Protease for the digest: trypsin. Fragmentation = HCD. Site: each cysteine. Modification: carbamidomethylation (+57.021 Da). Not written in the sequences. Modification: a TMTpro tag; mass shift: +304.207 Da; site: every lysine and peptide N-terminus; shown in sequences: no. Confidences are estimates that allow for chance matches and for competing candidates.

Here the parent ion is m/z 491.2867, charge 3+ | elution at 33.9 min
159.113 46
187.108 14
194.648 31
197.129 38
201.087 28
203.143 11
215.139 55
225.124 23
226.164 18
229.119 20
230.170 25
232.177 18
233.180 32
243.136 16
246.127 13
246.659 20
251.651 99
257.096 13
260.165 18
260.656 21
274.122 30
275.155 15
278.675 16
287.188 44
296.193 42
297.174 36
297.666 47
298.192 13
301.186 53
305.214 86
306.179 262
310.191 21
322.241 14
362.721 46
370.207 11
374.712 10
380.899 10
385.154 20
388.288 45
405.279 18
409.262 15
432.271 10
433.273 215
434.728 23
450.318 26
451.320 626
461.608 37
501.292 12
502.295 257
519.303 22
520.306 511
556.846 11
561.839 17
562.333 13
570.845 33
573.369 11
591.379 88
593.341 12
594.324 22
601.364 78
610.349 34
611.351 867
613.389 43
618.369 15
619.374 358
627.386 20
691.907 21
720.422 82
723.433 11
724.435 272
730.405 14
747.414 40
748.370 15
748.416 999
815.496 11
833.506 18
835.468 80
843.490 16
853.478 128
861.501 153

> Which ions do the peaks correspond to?
451.32 is y1 +K, 226.16 is y1++, 611.35 is y2 +C, 306.18 is y2++, 724.44 is y3 +L, 362.72 is y3++, 853.48 is y4 +E, 433.27 is b1 +Q, 520.31 is b2 +S, 619.37 is b3 +V, 748.42 is b4 +E, 861.50 is b5 +L, 593.34 is y2-H2O, 594.32 is y2-NH3, 297.67 is y2-NH3++, 835.47 is y4-H2O, 502.30 is b2-H2O, 601.36 is b3-H2O, 730.41 is b4-H2O, 843.49 is b5-H2O, 405.28 is a1, 591.38 is a3, 720.42 is a4, 833.51 is a5, 159.11 is internal SV-CO, 187.11 is internal SV, 215.14 is internal EL-CO, 225.12 is internal EL-H2O, 229.12 is internal VE, 243.14 is internal EL, 246.13 is internal LC-CO, 274.12 is internal LC, 305.21 is cleaved tag

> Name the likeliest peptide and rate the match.
QSVELCK, probability 99%

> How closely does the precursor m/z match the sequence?
Calculated m/z 491.2860 implies an error of +1.4 ppm.

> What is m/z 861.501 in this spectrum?
Assignment for m/z 861.501: b5, i.e. the first 5 residues (QSVEL), charge 1+.

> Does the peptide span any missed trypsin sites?
No.